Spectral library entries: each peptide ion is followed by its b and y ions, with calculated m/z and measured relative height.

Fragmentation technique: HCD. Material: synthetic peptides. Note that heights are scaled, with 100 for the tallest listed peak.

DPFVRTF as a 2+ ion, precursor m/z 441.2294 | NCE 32
166.0863 7 y1
213.0870 14 b2
267.1339 4 y2
360.1554 4 b3
383.7159 26 y6++
423.2350 27 y3
522.3035 74 y4
669.3719 100 y5
766.4246 5 y6

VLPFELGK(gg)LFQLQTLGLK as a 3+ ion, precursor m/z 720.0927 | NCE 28
147.1128 5 y1
213.1598 23 b2
260.1969 3 y2
317.2183 12 y3
430.3024 5 y4
524.3135 6 y9++
531.3501 9 y5
659.4086 15 y6
730.4352 8 y12++
772.4927 16 y7
786.9772 8 y13++
851.4985 11 y14++
900.5513 22 y8
925.0327 10 y15++
973.5591 100 y16++
1047.6198 17 y9
1160.7037 8 y10
1459.8632 4 y12

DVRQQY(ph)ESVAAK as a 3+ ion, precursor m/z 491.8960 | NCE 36
147.1128 100 y1
215.1026 7 b2
218.1499 78 y2
289.1870 77 y3
371.2037 30 b3
388.2554 16 y4
475.2875 54 y5
499.2623 31 b4
604.3301 28 y6
627.3209 66 b5
630.2927 40 y10++
847.3597 9 y7

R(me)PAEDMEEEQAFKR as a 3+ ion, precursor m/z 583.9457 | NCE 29
175.1190 3 y1
303.2139 1 y2
325.1927 2 y5++
389.7140 2 y6++
422.1869 2 b7++
450.2823 4 y3
454.2352 2 y7++
468.2565 1 b4
486.7082 3 b8++
518.7565 2 y8++
521.3195 9 y4
551.2295 2 b9++
583.2834 32 b5
584.2768 100 y9++
649.3780 7 y5
714.3239 8 b6
778.4206 6 y6
843.3665 9 b7
907.4632 4 y7
972.4091 6 b8
1036.5059 2 y8
1101.4517 3 b9

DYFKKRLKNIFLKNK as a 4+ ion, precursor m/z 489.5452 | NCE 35
147.1128 32 y1
195.1290 1 y3++
251.6710 8 y4++
261.1557 86 y2
279.0975 29 b2
325.2052 16 y5++
381.7473 3 y6++
389.2507 57 y3
398.5645 4 b9+++
426.1660 3 b3
436.2592 8 b10+++
467.9733 8 y11+++
485.2820 49 b11+++
502.3347 84 y4
510.6716 29 y12+++
540.3217 13 b8++
559.6944 100 y13+++
565.6750 5 b13+++
597.3431 24 b9++
603.6893 7 b14+++
614.0488 4 y14+++
637.4088 5 y10++
649.4032 42 y5
653.8851 28 b10++
701.4563 22 y11++
727.4194 17 b11++
762.4872 4 y6
765.5037 4 y12++
783.9614 12 b12++
848.0089 3 b13++

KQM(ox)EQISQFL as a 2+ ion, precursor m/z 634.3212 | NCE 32
132.1019 40 y1
279.1703 100 y2
331.1523 23 b5++
387.6944 5 b6++
404.1962 6 b3
431.2104 18 b7++
533.2388 15 b4
568.7739 5 b9++
661.2974 70 b5
774.3815 57 b6
861.4135 25 b7
989.4720 75 b8
1136.5405 6 b9

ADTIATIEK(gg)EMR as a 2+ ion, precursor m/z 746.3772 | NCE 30
175.1190 16 y1
187.0713 8 b2
288.1190 51 b3
306.1594 9 y2
401.2031 14 b4
435.2020 8 y3
472.2402 9 b5
546.2793 8 y8++
677.3399 15 y4
806.3825 45 y5
919.4666 33 y6
1020.5143 84 y7
1091.5514 100 y8
1204.6354 9 y9

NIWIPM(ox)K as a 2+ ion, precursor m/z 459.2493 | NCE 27
147.1128 2 y1
228.1343 19 b2
294.1482 2 y2
391.2010 100 y3
402.2278 2 y6++
414.2136 5 b3
504.2850 15 y4
690.3643 44 y5

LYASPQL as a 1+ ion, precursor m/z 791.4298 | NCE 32
260.1605 11 y2
277.1547 18 b2
348.1918 12 b3
357.2133 100 y3
435.2238 6 b4
444.2453 12 y4

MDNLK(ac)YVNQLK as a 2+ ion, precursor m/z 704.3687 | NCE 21
147.1128 15 y1
247.0747 8 b2
260.1969 12 y2
361.1176 29 b3
388.2554 8 y3
467.7715 3 y7++
474.2017 26 b4
502.2984 45 y4
524.3135 5 y8++
574.7739 1 b9++
581.3350 32 y9++
601.3668 32 y5
638.8484 8 y10++
644.3073 42 b5
764.4301 100 y6
807.3705 14 b6
906.4390 16 b7
934.5356 70 y7
1020.4819 3 b8
1047.6198 15 y8
1148.5405 7 b9
1161.6626 7 y9
1261.6245 11 b10
1276.6896 5 y10

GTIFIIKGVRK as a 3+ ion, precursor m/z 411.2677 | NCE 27
147.1128 2 y1
159.0764 14 b2
294.2030 5 y5++
350.7451 9 y6++
407.2871 22 y7++
459.3038 24 y4
480.8213 100 y8++
537.3633 93 y9++
543.3452 2 b10++
587.3987 18 y5
587.8871 2 y10++
700.4828 17 y6
813.5669 7 y7